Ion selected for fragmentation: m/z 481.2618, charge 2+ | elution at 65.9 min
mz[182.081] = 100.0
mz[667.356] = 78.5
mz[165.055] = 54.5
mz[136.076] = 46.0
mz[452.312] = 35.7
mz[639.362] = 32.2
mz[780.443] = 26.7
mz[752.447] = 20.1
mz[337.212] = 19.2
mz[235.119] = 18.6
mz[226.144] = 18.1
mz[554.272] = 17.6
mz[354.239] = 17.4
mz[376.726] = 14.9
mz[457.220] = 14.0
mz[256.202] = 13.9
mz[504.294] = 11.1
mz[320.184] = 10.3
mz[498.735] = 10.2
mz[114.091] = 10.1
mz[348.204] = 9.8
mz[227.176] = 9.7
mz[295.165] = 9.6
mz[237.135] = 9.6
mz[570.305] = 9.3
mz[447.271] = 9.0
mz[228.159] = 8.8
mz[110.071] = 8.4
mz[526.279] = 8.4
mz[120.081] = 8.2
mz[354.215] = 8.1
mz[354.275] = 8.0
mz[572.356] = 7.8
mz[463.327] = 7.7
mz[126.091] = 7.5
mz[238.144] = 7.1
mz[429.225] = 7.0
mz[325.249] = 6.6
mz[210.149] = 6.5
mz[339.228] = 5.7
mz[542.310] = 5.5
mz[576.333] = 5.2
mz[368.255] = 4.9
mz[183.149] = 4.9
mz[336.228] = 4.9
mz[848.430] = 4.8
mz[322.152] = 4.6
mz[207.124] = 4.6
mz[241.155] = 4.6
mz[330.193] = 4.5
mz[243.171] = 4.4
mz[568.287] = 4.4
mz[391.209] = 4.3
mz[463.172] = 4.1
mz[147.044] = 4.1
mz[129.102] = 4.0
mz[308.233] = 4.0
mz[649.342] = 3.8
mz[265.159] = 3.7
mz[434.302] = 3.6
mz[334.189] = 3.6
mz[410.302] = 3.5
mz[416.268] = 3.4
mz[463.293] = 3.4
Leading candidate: LPHVGYLY, 0.99
PTMs: none
Error: +2.2 ppm
Matched intensity: 49%
Cleavages seen: 6 of 7
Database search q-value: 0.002
Protein match: BLOC-2 complex member HPS3 (HPS3, Q969F9)
Precursor neutral mass: 960.509 Da
Residues the ladder does not order: P2-H3
Peak annotations:
mz[182.081] = 100.0 <y1>
mz[667.356] = 78.5 <b6>
mz[165.055] = 54.5 <n/a>
mz[136.076] = 46.0 <imm(Y)>
mz[452.312] = 35.7 <n/a>
mz[639.362] = 32.2 <a6>
mz[780.443] = 26.7 <b7>
mz[752.447] = 20.1 <a7>
mz[337.212] = 19.2 <n/a>
mz[235.119] = 18.6 <n/a>
mz[226.144] = 18.1 <n/a>
mz[554.272] = 17.6 <int. PHVGY>
mz[354.239] = 17.4 <n/a>
mz[376.726] = 14.9 <n/a>
mz[457.220] = 14.0 <int. HVGY>
mz[256.202] = 13.9 <n/a>
mz[504.294] = 11.1 <b5>
mz[320.184] = 10.3 <n/a>
mz[498.735] = 10.2 <n/a>
mz[114.091] = 10.1 <n/a>
mz[348.204] = 9.8 <b3>
mz[227.176] = 9.7 <n/a>
mz[295.165] = 9.6 <y2>
mz[237.135] = 9.6 <n/a>
mz[570.305] = 9.3 <n/a>
mz[447.271] = 9.0 <b4>
mz[228.159] = 8.8 <n/a>
mz[110.071] = 8.4 <imm(H)>
mz[526.279] = 8.4 <n/a>
mz[120.081] = 8.2 <n/a>
mz[354.215] = 8.1 <n/a>
mz[354.275] = 8.0 <n/a>
mz[572.356] = 7.8 <n/a>
mz[463.327] = 7.7 <n/a>
mz[126.091] = 7.5 <n/a>
mz[238.144] = 7.1 <n/a>
mz[429.225] = 7.0 <n/a>
mz[325.249] = 6.6 <n/a>
mz[210.149] = 6.5 <n/a>
mz[339.228] = 5.7 <n/a>
mz[542.310] = 5.5 <n/a>
mz[576.333] = 5.2 <n/a>
mz[368.255] = 4.9 <n/a>
mz[183.149] = 4.9 <a2>
mz[336.228] = 4.9 <n/a>
mz[848.430] = 4.8 <y7>
mz[322.152] = 4.6 <n/a>
mz[207.124] = 4.6 <n/a>
mz[241.155] = 4.6 <n/a>
mz[330.193] = 4.5 <b3-H2O>
mz[243.171] = 4.4 <n/a>
mz[568.287] = 4.4 <n/a>
mz[391.209] = 4.3 <int. PHVG>
mz[463.172] = 4.1 <n/a>
mz[147.044] = 4.1 <n/a>
mz[129.102] = 4.0 <n/a>
mz[308.233] = 4.0 <n/a>
mz[649.342] = 3.8 <b6-H2O>
mz[265.159] = 3.7 <n/a>
mz[434.302] = 3.6 <n/a>
mz[334.189] = 3.6 <int. PHV>
mz[410.302] = 3.5 <n/a>
mz[416.268] = 3.4 <n/a>
mz[463.293] = 3.4 <n/a>

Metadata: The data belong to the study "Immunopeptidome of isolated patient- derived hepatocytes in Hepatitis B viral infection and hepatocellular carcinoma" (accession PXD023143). The biological source of the sample is Homo sapiens. Experimental condition: extract: HLA-I bound peptides (immunoprecipitation). The peptides went into the measurement without being digested by a protease. Fragment spectra were generated by HCD and measured on Orbitrap Fusion Lumos.